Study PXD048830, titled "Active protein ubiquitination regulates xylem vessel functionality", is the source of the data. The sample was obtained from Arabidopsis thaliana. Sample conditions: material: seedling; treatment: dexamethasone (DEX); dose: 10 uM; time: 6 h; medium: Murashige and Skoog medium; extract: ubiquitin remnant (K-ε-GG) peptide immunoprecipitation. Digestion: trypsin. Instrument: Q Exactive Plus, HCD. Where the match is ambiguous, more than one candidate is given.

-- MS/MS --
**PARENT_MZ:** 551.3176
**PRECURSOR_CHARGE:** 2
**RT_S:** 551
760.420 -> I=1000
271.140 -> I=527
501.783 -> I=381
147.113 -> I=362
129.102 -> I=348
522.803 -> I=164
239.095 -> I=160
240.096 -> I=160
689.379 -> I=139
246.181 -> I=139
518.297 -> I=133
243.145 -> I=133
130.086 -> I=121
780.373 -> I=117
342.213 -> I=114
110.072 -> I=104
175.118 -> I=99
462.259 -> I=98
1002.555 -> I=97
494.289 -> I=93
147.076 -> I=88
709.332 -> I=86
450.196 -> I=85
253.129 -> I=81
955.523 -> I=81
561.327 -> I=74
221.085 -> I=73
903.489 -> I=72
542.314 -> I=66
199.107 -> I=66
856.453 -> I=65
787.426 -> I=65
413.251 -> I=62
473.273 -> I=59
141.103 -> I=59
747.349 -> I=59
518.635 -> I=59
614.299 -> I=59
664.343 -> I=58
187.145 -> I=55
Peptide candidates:
#1 VK(gg)AQVSEVK (99%)
Theoretical neutral mass: 1100.6190 Da
Precursor mass error: +1.5 ppm
Backbone bonds with an ion: 7 of 8
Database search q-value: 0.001
Measured neutral mass: 1100.621 Da
Residues the ladder does not order: S6-E7
Fragment ions: 129.10 -> y1-H2O, 130.09 -> y1-NH3, 147.11 -> y1, 246.18 -> y2, 342.21 -> b2, 413.25 -> b3, 462.26 -> y4, 501.78 -> y8++, 542.31 -> parent-H2O++, 561.33 -> y5, 689.38 -> y6, 760.42 -> y7, 856.45 -> b7, 955.52 -> b8, 1002.56 -> y8